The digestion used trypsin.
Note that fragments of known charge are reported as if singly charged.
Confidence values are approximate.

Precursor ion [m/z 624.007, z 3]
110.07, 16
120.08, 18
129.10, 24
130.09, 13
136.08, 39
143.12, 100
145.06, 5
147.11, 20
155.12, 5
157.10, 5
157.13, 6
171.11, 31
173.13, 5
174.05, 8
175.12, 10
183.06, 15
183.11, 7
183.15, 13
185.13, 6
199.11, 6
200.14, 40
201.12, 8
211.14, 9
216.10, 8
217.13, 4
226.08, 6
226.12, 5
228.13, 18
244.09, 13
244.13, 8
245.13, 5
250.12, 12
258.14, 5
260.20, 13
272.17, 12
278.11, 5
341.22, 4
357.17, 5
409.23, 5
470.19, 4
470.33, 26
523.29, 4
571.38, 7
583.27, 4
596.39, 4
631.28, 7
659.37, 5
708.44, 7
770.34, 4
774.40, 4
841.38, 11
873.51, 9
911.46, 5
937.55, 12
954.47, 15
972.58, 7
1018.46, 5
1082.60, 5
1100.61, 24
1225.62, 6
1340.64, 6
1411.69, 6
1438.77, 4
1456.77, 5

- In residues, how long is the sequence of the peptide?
  17 residues long.

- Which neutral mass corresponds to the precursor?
  It comes to 1868.999 Da, via (m/z − 1.00728) × 3.

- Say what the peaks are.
  147.11 is y1, 260.20 is y2, 470.33 is y4, 571.38 is y5, 708.44 is y6, 937.55 is y8, 1100.61 is y9, 1456.77 is y12, 171.11 is b2, 258.14 is b3, 129.10 is y1-H2O, 130.09 is y1-NH3, 1082.60 is y9-H2O, 1438.77 is y12-H2O, 143.12 is a2, 145.06 is internal SG, 157.10 is internal GV, 173.13 is internal LS-CO, 183.11 is internal LS-H2O, 183.15 is internal PL-CO, 199.11 is internal TP, 200.14 is internal NI-CO, 201.12 is internal LS, 211.14 is internal PL, 216.10 is internal EN-CO, 226.08 is internal EN-H2O, 226.12 is internal SGV-H2O, 228.13 is internal NI, 244.09 is internal EN, 244.13 is internal SGV, 357.17 is internal ENI, 110.07 is H immonium, 136.08 is Y immonium

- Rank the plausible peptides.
    GLSGVENIYTQHTPLLK 99%